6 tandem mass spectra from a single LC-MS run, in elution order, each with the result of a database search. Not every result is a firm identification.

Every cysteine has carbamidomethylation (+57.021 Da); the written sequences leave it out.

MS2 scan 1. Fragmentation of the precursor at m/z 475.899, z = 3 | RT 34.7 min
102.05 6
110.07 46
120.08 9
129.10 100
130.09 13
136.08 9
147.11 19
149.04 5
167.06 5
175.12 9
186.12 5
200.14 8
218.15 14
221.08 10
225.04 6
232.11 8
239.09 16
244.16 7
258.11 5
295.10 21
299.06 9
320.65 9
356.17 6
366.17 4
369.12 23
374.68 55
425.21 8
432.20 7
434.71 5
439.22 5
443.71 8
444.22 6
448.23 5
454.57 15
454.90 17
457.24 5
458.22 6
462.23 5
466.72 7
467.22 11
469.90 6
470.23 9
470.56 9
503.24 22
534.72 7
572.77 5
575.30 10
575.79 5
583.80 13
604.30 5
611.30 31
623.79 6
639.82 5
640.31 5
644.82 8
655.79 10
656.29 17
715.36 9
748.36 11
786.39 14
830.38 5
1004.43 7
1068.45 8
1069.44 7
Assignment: CVLRGEAHACPR
Estimated confidence: 99%
Also possible: nothing close
Modifications: only the fixed ones
Share of listed intensity explained: 23%
Bonds covered: 6 of 11
Measured neutral mass: 1424.675 Da
Ion assignments:
  175.12 y1+
  432.20 y3+
  503.24 y4+
  640.31 y5+
  320.65 y5++
  356.17 y6++
  583.80 y10++
  715.36 b6+
  786.39 b7+
  462.23 b8++
  232.11 a2+
  469.90 precursor-H2O+++
  470.23 precursor-NH3+++
  258.11 int. GEA
  102.05 immonium E
  110.07 immonium H

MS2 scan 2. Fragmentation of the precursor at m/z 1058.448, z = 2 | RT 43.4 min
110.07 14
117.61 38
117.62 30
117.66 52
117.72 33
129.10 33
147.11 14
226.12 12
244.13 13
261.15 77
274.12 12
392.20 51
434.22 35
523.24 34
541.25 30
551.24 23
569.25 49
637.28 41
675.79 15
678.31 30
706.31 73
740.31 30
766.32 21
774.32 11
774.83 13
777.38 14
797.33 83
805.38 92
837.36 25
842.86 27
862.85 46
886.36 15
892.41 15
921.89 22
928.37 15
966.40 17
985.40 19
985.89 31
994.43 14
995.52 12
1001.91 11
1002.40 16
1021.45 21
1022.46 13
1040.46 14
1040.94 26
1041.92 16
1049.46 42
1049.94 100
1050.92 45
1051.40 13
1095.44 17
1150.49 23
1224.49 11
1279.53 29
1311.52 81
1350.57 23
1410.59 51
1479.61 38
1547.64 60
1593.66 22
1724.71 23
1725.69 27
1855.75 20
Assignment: LCASHHVSEEEAENMMNK
Estimated confidence: 99%
Also possible: nothing close
Modifications: only the fixed ones
Share of listed intensity explained: 79%
Bonds covered: 17 of 17
Measured neutral mass: 2114.881 Da
Ion assignments:
  147.11 y1+
  261.15 y2+
  392.20 y3+
  523.24 y4+
  637.28 y5+
  766.32 y6+
  837.36 y7+
  966.40 y8+
  1095.44 y9+
  1224.49 y10+
  1311.52 y11+
  1410.59 y12+
  1547.64 y13+
  774.32 y13++
  842.86 y14++
  886.36 y15++
  921.89 y16++
  1001.91 y17++
  274.12 b2+
  569.25 b5+
  706.31 b6+
  805.38 b7+
  892.41 b8+
  1021.45 b9+
  1150.49 b10+
  1279.53 b11+
  1350.57 b12+
  675.79 b12++
  1479.61 b13+
  740.31 b13++
  1593.66 b14+
  797.33 b14++
  1724.71 b15+
  862.85 b15++
  1855.75 b16+
  928.37 b16++
  985.40 b17++
  129.10 y1-H2O+
  244.13 y2-NH3+
  551.24 b5-H2O+
  541.25 a5+
  678.31 a6+
  777.38 a7+
  1049.94 precursor-NH3++
  110.07 immonium H
  774.83 y13++ M+1
  985.89 b17++ M+1
  1002.40 y17++ M+1

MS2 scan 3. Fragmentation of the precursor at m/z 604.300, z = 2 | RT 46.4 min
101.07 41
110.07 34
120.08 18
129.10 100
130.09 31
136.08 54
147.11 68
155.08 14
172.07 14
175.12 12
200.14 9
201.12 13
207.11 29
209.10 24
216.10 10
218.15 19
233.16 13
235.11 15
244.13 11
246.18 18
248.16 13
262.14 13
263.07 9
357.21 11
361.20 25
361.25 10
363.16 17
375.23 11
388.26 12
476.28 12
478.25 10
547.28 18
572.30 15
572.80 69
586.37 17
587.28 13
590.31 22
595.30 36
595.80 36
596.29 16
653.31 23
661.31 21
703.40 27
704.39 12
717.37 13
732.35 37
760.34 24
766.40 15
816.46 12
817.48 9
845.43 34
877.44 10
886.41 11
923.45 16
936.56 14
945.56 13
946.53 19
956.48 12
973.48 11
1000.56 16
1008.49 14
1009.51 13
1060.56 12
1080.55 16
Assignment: QANQIYDEVK
Estimated confidence: 99%
Also possible: nothing close
Modifications: none
Share of listed intensity explained: 34%
Bonds covered: 5 of 9
Measured neutral mass: 1206.585 Da
Ion assignments:
  147.11 y1+
  246.18 y2+
  653.31 y5+
  766.40 y6+
  1008.49 y8+
  129.10 y1-H2O+
  130.09 y1-NH3+
  357.21 y3-H2O+
  877.44 y7-NH3+
  101.07 a1+
  595.30 precursor-H2O++
  136.08 immonium Y
  595.80 precursor-H2O++ M+1

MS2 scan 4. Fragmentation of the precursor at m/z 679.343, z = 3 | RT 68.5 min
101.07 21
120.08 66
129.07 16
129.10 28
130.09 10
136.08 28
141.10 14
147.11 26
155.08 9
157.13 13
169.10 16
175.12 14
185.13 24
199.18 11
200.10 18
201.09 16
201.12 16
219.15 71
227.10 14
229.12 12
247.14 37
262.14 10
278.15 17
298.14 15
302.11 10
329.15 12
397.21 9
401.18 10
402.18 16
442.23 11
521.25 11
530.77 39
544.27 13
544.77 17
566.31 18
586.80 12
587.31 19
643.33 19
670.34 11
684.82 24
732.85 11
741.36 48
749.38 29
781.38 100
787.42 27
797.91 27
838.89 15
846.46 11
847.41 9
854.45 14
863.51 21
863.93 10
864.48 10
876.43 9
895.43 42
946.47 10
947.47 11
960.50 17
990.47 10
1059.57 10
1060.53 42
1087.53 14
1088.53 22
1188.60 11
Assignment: GAAELILNNDTHPSVEIDK
Estimated confidence: 90%
Also possible: nothing close
Modifications: none
Share of listed intensity explained: 23%
Bonds covered: 9 of 18
Measured neutral mass: 2035.007 Da
Ion assignments:
  147.11 y1+
  262.14 y2+
  787.42 y7+
  684.82 y12++
  741.36 y13++
  797.91 y14++
  854.45 y15++
  129.07 b2+
  200.10 b3+
  329.15 b4+
  442.23 b5+
  129.10 y1-H2O+
  130.09 y1-NH3+
  732.85 y13-NH3++
  101.07 a2+

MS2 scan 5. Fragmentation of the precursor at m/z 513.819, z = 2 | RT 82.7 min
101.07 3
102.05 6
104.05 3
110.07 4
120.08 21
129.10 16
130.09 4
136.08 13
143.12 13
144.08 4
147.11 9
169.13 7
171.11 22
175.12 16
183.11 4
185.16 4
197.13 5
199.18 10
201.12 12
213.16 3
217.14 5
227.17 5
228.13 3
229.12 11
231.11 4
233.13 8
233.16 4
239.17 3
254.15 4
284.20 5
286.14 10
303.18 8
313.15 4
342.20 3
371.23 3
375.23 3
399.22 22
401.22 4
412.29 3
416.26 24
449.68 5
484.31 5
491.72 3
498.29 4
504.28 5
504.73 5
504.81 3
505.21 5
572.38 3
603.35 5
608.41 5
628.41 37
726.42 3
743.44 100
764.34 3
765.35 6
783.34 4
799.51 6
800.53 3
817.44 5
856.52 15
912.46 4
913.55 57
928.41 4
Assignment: LGLDIVLQR
Estimated confidence: 50%
Also possible: LGIDIVLQR 50%
Mass alone cannot separate the I and L versions.
Measured neutral mass: 1025.623 Da
Ion assignments (best match):
  175.12 y1+
  303.18 y2+
  416.26 y3+
  628.41 y5+
  743.44 y6+
  856.52 y7+
  913.55 y8+
  171.11 b2+
  284.20 b3+
  399.22 b4+
  726.42 y6-NH3+
  143.12 a2+
  371.23 a4+
  504.81 precursor-H2O++
  185.16 int. IV-CO
  201.12 int. LD-CO
  213.16 int. IV
  229.12 int. LD
  286.14 int. GLD
  342.20 int. LDI
  101.07 immonium Q

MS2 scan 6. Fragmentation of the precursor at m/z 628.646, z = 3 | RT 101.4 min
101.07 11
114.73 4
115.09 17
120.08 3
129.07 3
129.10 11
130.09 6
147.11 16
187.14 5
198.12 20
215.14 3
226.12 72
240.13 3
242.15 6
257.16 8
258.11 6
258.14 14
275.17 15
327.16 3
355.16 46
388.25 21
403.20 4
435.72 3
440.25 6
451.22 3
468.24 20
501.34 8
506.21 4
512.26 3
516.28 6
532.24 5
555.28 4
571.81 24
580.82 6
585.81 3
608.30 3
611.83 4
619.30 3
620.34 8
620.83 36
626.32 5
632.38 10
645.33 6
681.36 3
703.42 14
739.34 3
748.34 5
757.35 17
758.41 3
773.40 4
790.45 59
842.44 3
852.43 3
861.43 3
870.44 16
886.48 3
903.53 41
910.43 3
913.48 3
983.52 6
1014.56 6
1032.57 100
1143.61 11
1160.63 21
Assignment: NPQEALEQIIELGCNR
Estimated confidence: 80%
Also possible: nothing close
Measured neutral mass: 1882.916 Da
Ion assignments:
  506.21 y4+
  619.30 y5+
  748.34 y6+
  861.43 y7+
  910.43 b8+
  101.07 immonium Q

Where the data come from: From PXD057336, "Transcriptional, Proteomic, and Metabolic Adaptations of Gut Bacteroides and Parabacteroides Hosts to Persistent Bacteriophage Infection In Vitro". The study asks how gut Bacteroides and Parabacteroides hosts adapt to persistent phage infection (crAss-like and other phages), allowing phage and host to coexist. Four phage-host pairs were serially co-cultured with phage, or without phage as controls, for 5 days in FAB medium, with 4 biological replicates each. Cell pellets and culture supernatants were collected at mid-log phase on day 5 for proteomics. The proteins had been digested by trypsin. Fragmentation was carried out by HCD, with Orbitrap Exploris 480 as the instrument.